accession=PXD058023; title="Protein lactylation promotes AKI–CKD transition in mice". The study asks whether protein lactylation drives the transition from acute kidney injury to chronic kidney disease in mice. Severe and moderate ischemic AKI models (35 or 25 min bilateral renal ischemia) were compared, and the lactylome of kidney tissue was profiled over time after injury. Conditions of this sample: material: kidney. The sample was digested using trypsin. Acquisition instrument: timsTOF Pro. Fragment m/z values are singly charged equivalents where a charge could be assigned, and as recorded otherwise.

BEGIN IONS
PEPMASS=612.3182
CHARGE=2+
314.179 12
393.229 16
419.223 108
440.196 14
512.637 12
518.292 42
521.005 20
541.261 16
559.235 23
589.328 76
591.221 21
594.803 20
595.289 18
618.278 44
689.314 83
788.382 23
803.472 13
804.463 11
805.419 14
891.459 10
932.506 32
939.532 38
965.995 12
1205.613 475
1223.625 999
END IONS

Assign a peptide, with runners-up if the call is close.
QYEK[hydroxyisobutyryl]AVSQGK
Estimated probability: 90%

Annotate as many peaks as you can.
y7-H2O 2+ 393.229 | y4 419.223 | y5 518.292 | y6 589.328 | b4-NH3 618.278 | b5-NH3 689.314 | b6-NH3 788.382 | y7 803.472 | b6 805.419 | y8 932.506 | precursor 1223.625